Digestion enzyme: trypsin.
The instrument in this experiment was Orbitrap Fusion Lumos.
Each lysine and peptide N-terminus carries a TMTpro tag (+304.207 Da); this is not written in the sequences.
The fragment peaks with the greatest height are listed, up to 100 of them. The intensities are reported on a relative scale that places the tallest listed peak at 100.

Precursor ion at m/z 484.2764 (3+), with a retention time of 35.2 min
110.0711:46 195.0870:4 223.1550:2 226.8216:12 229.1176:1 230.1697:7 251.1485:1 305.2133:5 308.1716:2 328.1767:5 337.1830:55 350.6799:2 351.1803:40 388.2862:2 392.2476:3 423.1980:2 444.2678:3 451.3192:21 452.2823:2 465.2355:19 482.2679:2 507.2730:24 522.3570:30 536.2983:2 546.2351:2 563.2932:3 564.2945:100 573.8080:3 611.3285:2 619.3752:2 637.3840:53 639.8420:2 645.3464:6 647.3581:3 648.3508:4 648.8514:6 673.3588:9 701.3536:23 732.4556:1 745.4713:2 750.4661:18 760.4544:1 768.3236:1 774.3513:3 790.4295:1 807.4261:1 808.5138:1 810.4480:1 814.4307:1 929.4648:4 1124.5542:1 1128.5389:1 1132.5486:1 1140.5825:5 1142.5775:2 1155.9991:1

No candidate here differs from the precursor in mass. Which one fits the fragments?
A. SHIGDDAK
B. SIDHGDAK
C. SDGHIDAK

C, SDGHIDAK. Matches among the b and y ions: 7 for A, 7 for B and 13 for C.

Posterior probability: 99%
Fragment assignments: 110.0711 imm(H), 195.0870 internal GH, 223.1550 internal HI-CO, 229.1176 internal ID, 251.1485 internal HI, 305.2133 cleaved tag, 308.1716 internal GHI, 351.1803 b4(2+), 392.2476 b1, 423.1980 internal DGHI, 444.2678 y5(2+), 451.3192 y1, 465.2355 b6(2+), 507.2730 b2, 522.3570 y2, 536.2983 a3, 564.2945 b3, 619.3752 y3-H2O, 637.3840 y3, 673.3588 a4, 701.3536 b4, 732.4556 y4-H2O, 750.4661 y4, 814.4307 b5, 929.4648 b6